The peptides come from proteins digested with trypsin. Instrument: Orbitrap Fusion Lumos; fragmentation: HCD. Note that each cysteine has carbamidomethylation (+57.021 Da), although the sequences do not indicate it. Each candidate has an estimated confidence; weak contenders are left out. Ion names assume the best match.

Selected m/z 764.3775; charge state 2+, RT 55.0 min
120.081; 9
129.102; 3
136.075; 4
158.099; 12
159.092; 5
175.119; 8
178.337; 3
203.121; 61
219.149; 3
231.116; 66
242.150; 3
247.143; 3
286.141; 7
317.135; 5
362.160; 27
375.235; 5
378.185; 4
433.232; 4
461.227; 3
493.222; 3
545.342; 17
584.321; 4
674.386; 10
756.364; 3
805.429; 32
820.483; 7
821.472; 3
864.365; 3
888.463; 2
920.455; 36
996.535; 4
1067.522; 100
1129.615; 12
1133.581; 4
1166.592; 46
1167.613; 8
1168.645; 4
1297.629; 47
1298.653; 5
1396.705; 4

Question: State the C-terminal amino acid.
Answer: Arginine, R.

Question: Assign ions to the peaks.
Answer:
y9+	1067.522
b2+	231.116
a2+	203.121
y11+	1297.629
y10+	1166.592
y8+	920.455
y7+	805.429
b3+	362.160
y5+	545.342
y6+	674.386
imm(F)	120.081
y1+	175.119
y3+	375.235
y12+	1396.705
internal MVF	378.185
a4+	433.232
internal VF	247.143
b4+	461.227
internal VF-CO	219.149

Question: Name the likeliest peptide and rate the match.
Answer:
1. MVMVFDMEGLSLR	90%